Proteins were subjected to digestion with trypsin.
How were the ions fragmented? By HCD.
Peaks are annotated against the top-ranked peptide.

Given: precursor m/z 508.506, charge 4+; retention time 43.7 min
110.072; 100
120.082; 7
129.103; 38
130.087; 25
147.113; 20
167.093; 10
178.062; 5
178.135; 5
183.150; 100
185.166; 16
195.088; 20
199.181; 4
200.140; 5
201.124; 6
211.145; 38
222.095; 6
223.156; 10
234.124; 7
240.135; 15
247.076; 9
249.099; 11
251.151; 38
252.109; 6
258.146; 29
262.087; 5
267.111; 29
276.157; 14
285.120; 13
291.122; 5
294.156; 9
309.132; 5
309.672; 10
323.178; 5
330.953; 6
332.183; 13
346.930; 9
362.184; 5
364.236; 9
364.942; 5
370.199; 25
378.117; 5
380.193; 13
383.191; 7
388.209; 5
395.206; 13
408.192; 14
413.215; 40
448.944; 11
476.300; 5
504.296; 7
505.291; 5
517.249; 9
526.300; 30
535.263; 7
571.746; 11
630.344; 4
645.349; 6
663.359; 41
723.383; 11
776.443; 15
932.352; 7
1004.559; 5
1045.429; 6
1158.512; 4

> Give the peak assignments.
147.11 y1 +K, 276.16 y2 +E, 413.22 y3 +H, 526.30 y4 +L, 663.36 y5 +H, 332.18 y5(2+), 776.44 y6 +L, 1004.56 y8 +DL, 211.15 b2 +PL, 504.30 b5 +VGH, 309.67 b6(2+) +N, 383.19 b7(2+) +M(+15.99), 571.75 b10(2+) +MMD, 129.10 y1-H2O, 130.09 y1-NH3, 258.15 y2-H2O, 395.21 y3-H2O, 645.35 y5-H2O, 323.18 y5-H2O(2+), 183.15 a2, 476.30 a5, 167.09 int(GH-CO), 195.09 int(GH), 223.16 int(LH-CO), 247.08 int(MD), 249.10 int(HE-H2O), 251.15 int(LH), 252.11 int(HN), 262.09 int(NM(+15.99)), 267.11 int(HE), 294.16 int(VGH), 309.13 int(GHN), 362.18 int(LHE-H2O), 364.24 int(LLH), 378.12 int(MMD), 380.19 int(LHE), 388.21 int(HLH), 110.07 immonium H

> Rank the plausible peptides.
PLVGHNM(+15.99)MMDLLHLHEK
Certainty: fairly confident
Runners-up: PLVGHNMMM(+15.99)DLLHLHEK - doubtful; PLVGHNMM(+15.99)MDLLHLHEK - doubtful